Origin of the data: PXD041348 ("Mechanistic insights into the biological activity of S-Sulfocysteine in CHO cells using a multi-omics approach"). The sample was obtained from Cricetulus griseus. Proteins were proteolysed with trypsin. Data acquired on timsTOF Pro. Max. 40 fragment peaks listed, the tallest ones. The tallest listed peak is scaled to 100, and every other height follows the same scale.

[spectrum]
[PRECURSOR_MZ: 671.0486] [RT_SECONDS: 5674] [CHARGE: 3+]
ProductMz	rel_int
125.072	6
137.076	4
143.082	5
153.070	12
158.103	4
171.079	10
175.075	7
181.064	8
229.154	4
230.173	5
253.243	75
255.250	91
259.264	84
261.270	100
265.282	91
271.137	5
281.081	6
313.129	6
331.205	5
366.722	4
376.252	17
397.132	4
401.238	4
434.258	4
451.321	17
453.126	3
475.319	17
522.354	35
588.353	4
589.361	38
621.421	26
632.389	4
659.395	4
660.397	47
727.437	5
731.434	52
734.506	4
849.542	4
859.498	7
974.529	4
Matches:
1) (tmtpro)-AVNAAQDSTDLVAK(tmtpro) [99%]
PTMs: a TMTpro tag on the N-terminus and a TMTpro tag on K14
Monoisotopic mass: 2010.1243 Da
Share of listed intensity explained: 33%
Bond coverage: 12 of 13
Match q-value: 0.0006
Organism: Cricetulus griseus
Residues whose order the peaks leave open: S8-T9
Marked peaks: 271.137 -> internal-AAQ; 376.252 -> b1; 451.321 -> y1; 475.319 -> b2; 522.354 -> y2; 589.361 -> b3; 621.421 -> y3; 660.397 -> b4; 731.434 -> b5; 734.506 -> y4; 849.542 -> y5; 859.498 -> b6; 974.529 -> b7